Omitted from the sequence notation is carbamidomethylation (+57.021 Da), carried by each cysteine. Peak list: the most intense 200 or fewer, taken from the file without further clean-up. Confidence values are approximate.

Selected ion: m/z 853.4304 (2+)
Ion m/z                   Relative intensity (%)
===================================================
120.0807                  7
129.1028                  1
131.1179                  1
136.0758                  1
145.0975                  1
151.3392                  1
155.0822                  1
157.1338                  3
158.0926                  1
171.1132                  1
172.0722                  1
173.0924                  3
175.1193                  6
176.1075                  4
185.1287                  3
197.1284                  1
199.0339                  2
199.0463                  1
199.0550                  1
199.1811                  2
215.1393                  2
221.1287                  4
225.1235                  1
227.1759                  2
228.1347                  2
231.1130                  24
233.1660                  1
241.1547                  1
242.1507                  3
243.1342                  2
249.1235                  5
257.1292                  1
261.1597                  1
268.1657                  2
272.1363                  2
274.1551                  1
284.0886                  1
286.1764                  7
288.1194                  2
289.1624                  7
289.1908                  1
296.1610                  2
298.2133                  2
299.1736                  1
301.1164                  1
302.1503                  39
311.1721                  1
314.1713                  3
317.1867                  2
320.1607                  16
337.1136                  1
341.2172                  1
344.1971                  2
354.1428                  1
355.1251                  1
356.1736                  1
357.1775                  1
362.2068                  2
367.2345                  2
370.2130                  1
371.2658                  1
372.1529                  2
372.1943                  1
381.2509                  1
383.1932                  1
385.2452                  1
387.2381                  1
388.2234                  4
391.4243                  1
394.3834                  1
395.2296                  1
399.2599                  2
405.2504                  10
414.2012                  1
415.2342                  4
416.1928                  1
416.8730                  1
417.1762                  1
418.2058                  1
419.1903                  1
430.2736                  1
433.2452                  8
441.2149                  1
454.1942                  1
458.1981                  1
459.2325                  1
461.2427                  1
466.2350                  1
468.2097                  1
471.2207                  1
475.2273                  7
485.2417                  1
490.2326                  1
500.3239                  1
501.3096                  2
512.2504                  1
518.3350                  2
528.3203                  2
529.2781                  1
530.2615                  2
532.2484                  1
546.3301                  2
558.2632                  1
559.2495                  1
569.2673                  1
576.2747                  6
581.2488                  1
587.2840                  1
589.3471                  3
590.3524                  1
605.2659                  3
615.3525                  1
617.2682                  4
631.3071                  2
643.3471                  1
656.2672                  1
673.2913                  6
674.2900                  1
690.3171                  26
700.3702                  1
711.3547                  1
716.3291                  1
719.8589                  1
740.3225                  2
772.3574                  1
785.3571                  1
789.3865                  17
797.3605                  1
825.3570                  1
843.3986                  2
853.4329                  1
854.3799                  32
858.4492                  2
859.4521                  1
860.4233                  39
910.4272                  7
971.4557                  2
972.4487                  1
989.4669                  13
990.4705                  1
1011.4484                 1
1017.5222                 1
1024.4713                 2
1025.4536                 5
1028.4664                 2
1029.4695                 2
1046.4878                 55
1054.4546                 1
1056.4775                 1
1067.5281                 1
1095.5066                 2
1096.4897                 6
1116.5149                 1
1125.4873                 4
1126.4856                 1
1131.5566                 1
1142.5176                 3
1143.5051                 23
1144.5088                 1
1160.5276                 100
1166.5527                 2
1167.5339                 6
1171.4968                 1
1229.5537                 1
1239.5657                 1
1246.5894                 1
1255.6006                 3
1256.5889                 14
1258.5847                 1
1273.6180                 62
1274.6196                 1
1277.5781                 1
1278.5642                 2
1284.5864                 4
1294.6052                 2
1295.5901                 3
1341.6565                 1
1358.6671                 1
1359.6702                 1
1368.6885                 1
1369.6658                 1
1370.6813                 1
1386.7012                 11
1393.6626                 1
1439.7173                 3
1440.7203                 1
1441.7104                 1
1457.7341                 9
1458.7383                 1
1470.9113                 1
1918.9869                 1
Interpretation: FTALLNGEAVNTGENR - 99%
Chemical formula: C72H116N22O26
Calculated monoisotopic mass: 1704.8431 Da
Precursor error: +1.8 ppm
From protein: Glucose-6-phosphate isomerase (pgi, A0A0B7H033)
Residues: 76-91
Measured neutral mass: 1704.846 Da
Stretches of unproven order: F1-T2
Interpreted peaks:
y1: 175.1193
y2: 289.1624
y3: 418.2058
y4: 475.2273
y5: 576.2747
y6: 690.3171
y7: 789.3865
y8: 860.4233
y9: 989.4669
y10: 1046.4878
y11: 1160.5276
y12: 1273.6180
y13: 1386.7012
y14: 1457.7341
b2: 249.1235
b3: 320.1607
b4: 433.2452
b5: 546.3301
y1-NH3: 158.0926
y2-NH3: 272.1363
y4-NH3: 458.1981
y5-H2O: 558.2632
y5-NH3: 559.2495
y6-NH3: 673.2913
y7-NH3: 772.3574
y8-NH3: 843.3986
y9-H2O: 971.4557
y10-NH3: 1029.4695
y11-H2O: 1142.5176
y11-NH3: 1143.5051
y12-H2O: 1255.6006
y12-NH3: 1256.5889
y13-H2O: 1368.6885
y13-NH3: 1369.6658
y14-H2O: 1439.7173
b2-H2O: 231.1130
b3-H2O: 302.1503
b4-H2O: 415.2342
b5-H2O: 528.3203
b6-NH3: 643.3471
b7-NH3: 700.3702
a2: 221.1287
a4: 405.2504
a5: 518.3350
parent²⁺: 853.4329
internal TA-CO: 145.0975
internal TA-H2O: 155.0822
internal AL-CO: 157.1338
internal AV: 171.1132
internal NG: 172.0722
internal TA: 173.0924
internal AL: 185.1287
internal LL-CO: 199.1811
internal LL: 227.1759
internal LN: 228.1347
internal TAL-H2O: 268.1657
internal TAL: 286.1764
internal TGE: 288.1194
internal ALL: 298.2133
internal NGE: 301.1164
internal LLN: 341.2172
internal GEAV: 357.1775
internal NGEA: 372.1529
internal TALL: 399.2599
internal LNGE: 414.2012
immonium F: 120.0807
y6-NH3 isotope: 674.2900
y9 isotope: 990.4705
y11-NH3 isotope: 1144.5088
y12 isotope: 1274.6196
y14-H2O isotope: 1440.7203
y14 isotope: 1458.7383

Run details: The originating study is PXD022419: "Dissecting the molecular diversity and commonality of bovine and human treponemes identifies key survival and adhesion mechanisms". The sample: organism: Treponema phagedenis; material: cell pellet. Digest: trypsin. Note that the instrument was Q Exactive.